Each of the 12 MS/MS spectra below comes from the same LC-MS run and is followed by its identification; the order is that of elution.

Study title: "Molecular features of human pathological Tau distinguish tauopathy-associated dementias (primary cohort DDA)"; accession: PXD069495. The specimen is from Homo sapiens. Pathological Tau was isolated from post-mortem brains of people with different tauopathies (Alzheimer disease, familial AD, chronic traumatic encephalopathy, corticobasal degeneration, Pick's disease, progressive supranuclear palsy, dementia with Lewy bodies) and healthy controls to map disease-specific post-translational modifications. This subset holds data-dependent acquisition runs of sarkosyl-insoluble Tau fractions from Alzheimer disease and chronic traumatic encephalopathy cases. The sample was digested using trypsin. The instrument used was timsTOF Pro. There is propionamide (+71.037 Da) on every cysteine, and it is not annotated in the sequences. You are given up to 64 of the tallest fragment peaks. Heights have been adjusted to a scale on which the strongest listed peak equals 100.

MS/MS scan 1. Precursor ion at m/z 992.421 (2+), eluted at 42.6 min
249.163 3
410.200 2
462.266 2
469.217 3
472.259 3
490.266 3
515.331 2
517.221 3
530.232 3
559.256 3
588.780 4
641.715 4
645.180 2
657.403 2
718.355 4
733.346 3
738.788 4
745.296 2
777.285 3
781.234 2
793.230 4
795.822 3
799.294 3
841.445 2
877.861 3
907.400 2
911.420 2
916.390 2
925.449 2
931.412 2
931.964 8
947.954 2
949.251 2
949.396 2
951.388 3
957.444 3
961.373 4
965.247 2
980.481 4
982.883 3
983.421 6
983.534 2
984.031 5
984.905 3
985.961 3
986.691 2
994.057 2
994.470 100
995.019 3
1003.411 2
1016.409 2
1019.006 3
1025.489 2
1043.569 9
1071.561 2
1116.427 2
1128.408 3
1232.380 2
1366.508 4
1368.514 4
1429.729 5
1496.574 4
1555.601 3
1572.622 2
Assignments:
a4 462.266
b4-H2O 472.259
b4 490.266
y8 718.355
b6 733.346
y14-H2O++ 738.788
y15-NH3++ 795.822
y16++ 877.861
b7 907.400
precursor-H2O++ 983.421
y13 1366.508
Match: QTFLQDCEDDGETAAGGR
Estimated probability: 90%
Alternatives: nothing close
Formula: C79H122N24O34S
Explained intensity: 13%
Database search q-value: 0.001

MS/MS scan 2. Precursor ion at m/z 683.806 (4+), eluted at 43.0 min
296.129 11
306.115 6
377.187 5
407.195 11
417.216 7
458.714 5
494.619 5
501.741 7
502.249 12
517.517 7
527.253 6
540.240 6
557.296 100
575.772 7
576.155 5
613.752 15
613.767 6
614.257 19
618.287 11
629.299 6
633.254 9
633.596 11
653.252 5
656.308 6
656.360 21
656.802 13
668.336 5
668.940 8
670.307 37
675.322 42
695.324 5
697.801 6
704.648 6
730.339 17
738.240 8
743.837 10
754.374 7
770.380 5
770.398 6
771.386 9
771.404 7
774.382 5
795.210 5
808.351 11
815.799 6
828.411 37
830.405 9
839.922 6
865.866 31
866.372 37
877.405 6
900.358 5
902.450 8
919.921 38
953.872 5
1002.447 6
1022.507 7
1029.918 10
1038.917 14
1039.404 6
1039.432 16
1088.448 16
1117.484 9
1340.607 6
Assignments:
y7-H2O++ 377.187
b3 407.195
y9++ 501.741
b9++ 540.240
y5 557.296
b10++ 613.752
b10++ M+1 614.257
y6 656.360
b11++ 670.307
b6-H2O 675.322
b12++ 743.837
y7-NH3 754.374
y7 771.386
b13++ 808.351
y8 828.411
b14++ 865.866
b14++ M+1 866.372
y9 1002.447
b17-H2O++ 1029.918
b17++ 1038.917
b18++ 1088.448
y10 1117.484
Match: YKDSAQRDDM[Oxidation]IFEDCGDVPSEPK
Estimated probability: 99%
Alternatives: nothing close
Formula: C114H174N30O44S2
Explained intensity: 58%
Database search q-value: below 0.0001

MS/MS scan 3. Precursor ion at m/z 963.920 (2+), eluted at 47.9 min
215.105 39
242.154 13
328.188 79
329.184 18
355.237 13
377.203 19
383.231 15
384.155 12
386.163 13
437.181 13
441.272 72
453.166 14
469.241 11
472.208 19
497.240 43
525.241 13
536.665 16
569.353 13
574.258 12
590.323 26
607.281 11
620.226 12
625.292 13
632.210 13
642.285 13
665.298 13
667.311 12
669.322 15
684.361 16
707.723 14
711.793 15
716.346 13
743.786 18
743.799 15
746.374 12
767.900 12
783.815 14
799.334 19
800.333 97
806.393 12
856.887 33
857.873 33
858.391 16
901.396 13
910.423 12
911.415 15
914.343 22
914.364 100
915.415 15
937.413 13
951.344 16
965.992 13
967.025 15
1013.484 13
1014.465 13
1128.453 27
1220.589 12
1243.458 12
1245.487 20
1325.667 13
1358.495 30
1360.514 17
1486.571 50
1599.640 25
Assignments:
b2 215.105
b3 328.188
int(ILQ) 355.237
y3 377.203
b4 441.272
int(LQDD) 472.208
y5-H2O 607.281
y5 625.292
b6 684.361
y12-CH4SO++ 711.793
y12++ 743.786
y6 799.334
y13++ 800.333
y14++ 856.887
y7 914.364
b9 1013.484
y9 1128.453
y10 1243.458
y11 1358.495
y12 1486.571
y13 1599.640
Match: DVILQDDDVDCTM[Oxidation]TEK
Estimated probability: 99%
Alternatives: nothing close
Formula: C77H127N19O34S2
Explained intensity: 52%
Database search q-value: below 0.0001

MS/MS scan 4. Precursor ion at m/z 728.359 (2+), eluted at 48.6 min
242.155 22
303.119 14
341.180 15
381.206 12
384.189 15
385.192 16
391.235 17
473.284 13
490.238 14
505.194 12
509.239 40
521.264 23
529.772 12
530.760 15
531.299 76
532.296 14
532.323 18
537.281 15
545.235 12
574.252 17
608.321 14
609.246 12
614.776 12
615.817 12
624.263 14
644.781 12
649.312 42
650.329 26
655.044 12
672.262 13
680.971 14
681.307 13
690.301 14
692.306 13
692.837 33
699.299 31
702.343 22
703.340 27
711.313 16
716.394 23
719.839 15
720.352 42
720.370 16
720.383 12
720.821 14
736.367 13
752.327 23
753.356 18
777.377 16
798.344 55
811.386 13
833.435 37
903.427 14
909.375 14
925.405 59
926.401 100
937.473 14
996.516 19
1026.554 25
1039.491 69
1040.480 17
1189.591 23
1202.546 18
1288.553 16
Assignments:
b4 509.239
y4 531.299
y6 703.340
precursor-NH3++ 719.839
b6 753.356
b8 925.405
y10 1189.591
Match: HEELMLGDPCLK
Estimated probability: 90%
Alternatives: nothing close
Formula: C62H102N16O20S2
Explained intensity: 18%
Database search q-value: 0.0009

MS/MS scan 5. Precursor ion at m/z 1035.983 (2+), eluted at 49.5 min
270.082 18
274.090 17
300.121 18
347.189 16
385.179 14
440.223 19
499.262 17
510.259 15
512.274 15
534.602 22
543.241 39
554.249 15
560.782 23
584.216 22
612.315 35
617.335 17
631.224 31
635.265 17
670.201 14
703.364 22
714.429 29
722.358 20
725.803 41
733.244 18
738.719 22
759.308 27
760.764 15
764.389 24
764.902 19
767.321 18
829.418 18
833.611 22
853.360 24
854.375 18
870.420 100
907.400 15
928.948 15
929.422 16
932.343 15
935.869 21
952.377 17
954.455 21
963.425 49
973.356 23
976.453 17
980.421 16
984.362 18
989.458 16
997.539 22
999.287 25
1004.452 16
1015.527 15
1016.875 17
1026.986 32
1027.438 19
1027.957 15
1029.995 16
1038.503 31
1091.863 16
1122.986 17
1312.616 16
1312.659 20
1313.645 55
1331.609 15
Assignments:
int(PDS) 300.121
y3 347.189
y4 510.259
b6 631.224
b7 759.308
y13++ 764.389
b15-NH3++ 854.375
y15++ 870.420
precursor-H2O++ 1026.986
y11 1312.659
b12 1331.609
Match: DTDPDSKPFSLQETYEAK
Estimated probability: 90%
Alternatives: nothing close
Formula: C90H135N21O35
Explained intensity: 22%
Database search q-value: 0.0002

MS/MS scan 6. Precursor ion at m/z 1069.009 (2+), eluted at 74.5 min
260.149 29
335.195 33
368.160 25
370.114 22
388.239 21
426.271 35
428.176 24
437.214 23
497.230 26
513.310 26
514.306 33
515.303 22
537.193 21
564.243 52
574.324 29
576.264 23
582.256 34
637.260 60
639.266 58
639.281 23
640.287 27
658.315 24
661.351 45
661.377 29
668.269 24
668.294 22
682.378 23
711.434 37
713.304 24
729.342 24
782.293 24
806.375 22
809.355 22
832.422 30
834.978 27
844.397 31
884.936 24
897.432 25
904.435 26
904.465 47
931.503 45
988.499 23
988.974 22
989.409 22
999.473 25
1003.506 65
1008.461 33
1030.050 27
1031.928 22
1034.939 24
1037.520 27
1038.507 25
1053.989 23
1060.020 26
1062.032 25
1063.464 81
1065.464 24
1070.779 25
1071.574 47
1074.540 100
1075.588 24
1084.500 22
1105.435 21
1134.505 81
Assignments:
b5 574.324
y5 637.260
b6 661.351
b8 904.435
y9-CH4SO 999.473
b9 1003.506
y9 1063.464
b10 1074.540
y10 1134.505
Match: FVVDLSDQVAPTDIEEGM[Oxidation]R
Estimated probability: 90%
Alternatives: nothing close
Formula: C91H145N23O34S
Explained intensity: 25%
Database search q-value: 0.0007

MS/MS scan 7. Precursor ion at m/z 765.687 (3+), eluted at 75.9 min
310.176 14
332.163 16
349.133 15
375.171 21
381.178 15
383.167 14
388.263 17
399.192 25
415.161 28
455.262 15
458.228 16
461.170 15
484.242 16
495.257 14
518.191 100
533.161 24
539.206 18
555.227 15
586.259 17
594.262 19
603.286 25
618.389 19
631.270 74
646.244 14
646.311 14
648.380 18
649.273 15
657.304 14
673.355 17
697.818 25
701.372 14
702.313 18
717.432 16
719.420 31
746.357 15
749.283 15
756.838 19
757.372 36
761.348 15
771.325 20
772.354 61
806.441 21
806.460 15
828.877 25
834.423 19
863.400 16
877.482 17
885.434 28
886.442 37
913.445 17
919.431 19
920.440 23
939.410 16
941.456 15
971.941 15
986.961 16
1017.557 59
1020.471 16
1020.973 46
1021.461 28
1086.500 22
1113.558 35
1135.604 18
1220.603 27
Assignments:
int(AM[Oxidation]L) 332.163
int(SIC) 375.171
y3 388.263
b4 461.170
b5 518.191
b6 631.270
y5 648.380
b7 702.313
y6 719.420
b8-H2O 771.325
y7 806.441
y8 877.482
Match: [Gln->pyro-Glu]-QGEYGLASICNGGGGASAM[Oxidation]LIQK
Estimated probability: 90%
Alternatives: nothing close
Formula: C96H155N27O34S2
Explained intensity: 25%
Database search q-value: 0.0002

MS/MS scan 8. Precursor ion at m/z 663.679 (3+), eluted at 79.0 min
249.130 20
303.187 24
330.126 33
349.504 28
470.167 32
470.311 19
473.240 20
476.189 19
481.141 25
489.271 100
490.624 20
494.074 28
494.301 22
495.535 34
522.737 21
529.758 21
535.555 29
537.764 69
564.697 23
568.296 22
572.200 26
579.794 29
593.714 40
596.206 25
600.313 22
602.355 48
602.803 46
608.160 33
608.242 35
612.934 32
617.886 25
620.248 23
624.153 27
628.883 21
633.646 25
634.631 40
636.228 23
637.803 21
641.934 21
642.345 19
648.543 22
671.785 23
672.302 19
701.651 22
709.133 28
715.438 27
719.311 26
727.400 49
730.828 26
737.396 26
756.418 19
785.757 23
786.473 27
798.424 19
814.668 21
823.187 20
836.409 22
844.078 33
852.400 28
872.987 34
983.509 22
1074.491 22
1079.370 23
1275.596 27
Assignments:
b9++ 473.240
y4 489.271
b10++ 537.764
y5 602.355
b12++ 637.803
precursor-CH4SO+++ 642.345
y6 715.438
b7 727.400
y7 786.473
Match: KIEDLGAAM[Oxidation]EEALILDNK
Estimated probability: 90%
Alternatives: nothing close
Formula: C85H145N21O31S
Explained intensity: 21%
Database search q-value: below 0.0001

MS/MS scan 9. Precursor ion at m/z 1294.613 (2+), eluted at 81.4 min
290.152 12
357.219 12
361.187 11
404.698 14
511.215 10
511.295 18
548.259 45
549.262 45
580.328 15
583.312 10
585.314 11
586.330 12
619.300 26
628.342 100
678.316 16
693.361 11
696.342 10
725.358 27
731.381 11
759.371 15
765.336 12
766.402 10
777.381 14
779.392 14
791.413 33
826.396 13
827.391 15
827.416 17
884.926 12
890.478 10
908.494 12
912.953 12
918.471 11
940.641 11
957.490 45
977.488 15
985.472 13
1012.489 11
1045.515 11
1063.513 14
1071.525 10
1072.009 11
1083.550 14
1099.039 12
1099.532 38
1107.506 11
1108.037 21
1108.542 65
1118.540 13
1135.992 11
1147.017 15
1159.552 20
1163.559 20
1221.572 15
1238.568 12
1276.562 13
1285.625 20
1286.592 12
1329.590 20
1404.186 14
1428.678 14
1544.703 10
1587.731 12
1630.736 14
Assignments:
b6 678.316
b7-H2O 759.371
b7 777.381
b8 890.478
y8 918.471
b9 977.488
y20++ 1063.513
y21++ 1099.039
b23++ 1221.572
precursor-H2O++ 1285.625
Match: DLYANTVLSGGSTMYPGIADRMQK
Estimated probability: 90%
Alternatives: nothing close
Formula: C111H178N30O37S2
Explained intensity: 12%
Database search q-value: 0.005

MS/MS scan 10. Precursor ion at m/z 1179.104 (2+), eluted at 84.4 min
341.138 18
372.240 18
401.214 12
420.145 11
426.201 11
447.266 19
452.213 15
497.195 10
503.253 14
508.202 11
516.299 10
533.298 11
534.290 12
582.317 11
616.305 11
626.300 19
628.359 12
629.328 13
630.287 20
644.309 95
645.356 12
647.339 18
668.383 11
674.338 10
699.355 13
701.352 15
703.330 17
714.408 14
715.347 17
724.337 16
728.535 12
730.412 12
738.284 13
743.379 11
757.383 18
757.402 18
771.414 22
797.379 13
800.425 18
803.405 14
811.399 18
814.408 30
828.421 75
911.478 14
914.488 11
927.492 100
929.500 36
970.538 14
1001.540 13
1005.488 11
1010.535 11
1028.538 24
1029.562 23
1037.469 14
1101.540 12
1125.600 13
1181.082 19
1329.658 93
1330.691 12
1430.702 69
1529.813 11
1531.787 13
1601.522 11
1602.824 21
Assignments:
y5 533.298
b5-H2O 626.300
y6-H2O 629.328
b5 644.309
y6 647.339
y7-NH3 701.352
b6 757.383
a7 800.425
b7-NH3 811.399
b7 828.421
b8 927.492
y19++ 970.538
b9-H2O 1010.535
b9 1028.538
b10 1125.600
y13 1329.658
y14 1430.702
Match: ENCLILAVTPANTDLANSDALK
Estimated probability: 90%
Alternatives: nothing close
Formula: C100H169N27O36S
Explained intensity: 47%
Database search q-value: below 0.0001

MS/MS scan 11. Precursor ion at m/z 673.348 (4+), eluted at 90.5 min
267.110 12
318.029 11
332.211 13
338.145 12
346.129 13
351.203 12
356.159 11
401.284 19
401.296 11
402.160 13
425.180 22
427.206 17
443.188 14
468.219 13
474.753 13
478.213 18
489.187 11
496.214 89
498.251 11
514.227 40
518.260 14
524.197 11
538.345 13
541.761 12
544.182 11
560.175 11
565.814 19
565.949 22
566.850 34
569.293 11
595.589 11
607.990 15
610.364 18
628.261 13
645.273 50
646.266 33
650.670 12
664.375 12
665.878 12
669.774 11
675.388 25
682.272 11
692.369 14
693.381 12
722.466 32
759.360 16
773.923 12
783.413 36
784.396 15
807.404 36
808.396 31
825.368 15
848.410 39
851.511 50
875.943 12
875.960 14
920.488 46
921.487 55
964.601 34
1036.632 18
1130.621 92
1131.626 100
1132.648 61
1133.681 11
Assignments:
y3 401.284
y4 538.345
y10++ 566.850
b5 569.293
y17+++ 607.990
y11++ 610.364
y12-H2O++ 665.878
y6 722.466
y14-H2O++ 773.923
y7 851.511
y16++ 875.960
y8 964.601
Match: VPKDERGSAADSEESPAIEAIHLLR
Estimated probability: 90%
Alternatives: nothing close
Formula: C114H188N34O41
Explained intensity: 17%
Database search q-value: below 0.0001

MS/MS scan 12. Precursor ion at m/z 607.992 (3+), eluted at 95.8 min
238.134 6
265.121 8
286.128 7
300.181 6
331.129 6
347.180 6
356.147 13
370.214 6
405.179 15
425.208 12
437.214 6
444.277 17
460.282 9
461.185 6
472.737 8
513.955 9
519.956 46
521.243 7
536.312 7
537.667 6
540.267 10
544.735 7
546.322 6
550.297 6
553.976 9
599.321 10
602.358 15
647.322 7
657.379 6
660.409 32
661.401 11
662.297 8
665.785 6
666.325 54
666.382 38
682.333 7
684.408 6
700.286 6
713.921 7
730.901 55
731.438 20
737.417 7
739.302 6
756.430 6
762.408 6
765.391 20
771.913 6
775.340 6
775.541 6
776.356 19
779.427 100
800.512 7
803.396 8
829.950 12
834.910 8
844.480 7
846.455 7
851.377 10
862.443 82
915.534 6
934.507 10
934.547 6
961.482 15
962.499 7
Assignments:
b2 265.121
y5-NH3++ 300.181
int(PEE) 356.147
y8++ 444.277
y14+++ 519.956
y10-H2O++ 536.312
int(PEEIA) 540.267
y12-H2O++ 657.379
y12++ 666.382
y13++ 730.901
y14++ 779.427
y15++ 829.950
Match: YTPEEIAMATVTALRR
Estimated probability: 90%
Alternatives: nothing close
Formula: C79H132N22O25S
Explained intensity: 35%
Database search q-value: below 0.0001